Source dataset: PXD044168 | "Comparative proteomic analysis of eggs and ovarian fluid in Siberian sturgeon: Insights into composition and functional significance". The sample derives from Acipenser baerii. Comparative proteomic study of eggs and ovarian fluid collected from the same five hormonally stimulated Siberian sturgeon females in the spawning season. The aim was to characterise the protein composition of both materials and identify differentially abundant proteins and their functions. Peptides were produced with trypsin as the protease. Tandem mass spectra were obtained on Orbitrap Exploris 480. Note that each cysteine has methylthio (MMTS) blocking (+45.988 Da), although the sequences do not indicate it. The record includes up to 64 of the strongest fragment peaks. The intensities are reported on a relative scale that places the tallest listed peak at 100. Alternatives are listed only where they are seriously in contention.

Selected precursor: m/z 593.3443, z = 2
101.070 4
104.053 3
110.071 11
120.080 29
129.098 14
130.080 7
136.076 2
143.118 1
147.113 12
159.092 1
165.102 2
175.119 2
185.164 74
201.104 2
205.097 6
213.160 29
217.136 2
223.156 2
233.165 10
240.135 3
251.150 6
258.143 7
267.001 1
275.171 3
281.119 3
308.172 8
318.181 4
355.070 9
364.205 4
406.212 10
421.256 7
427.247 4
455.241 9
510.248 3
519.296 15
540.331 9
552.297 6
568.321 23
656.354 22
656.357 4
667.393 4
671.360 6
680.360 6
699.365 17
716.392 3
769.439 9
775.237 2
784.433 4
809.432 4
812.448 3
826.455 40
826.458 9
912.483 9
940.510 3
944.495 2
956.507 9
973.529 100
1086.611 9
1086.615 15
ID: VLFGLHLMQK, 0.99
PTMs: none
Chemical formula: C56H92N14O12S
Calculated monoisotopic mass: 1184.6740 Da
Precursor error: +0.1 ppm
Bond coverage: 9 of 9
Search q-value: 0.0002
Ion assignments: imm. Q 101.070; imm. M 104.053; imm. H 110.071; imm. F 120.080; y1 147.113; a2 185.164; int. FG 205.097; b2 213.160; int. LH-CO 223.156; int. LH 251.150; y2-NH3 258.143; y2 275.171; int. GLH 308.172; int. LFG 318.181; y3 406.212; int. GLHL 421.256; int. FGLH 455.241; int. HLMQ 510.248; y4 519.296; y5 656.354; b6 667.393; y6 769.439; y7-NH3 809.432; y7 826.458; y8-NH3 956.507; y8 973.529; y9 1086.611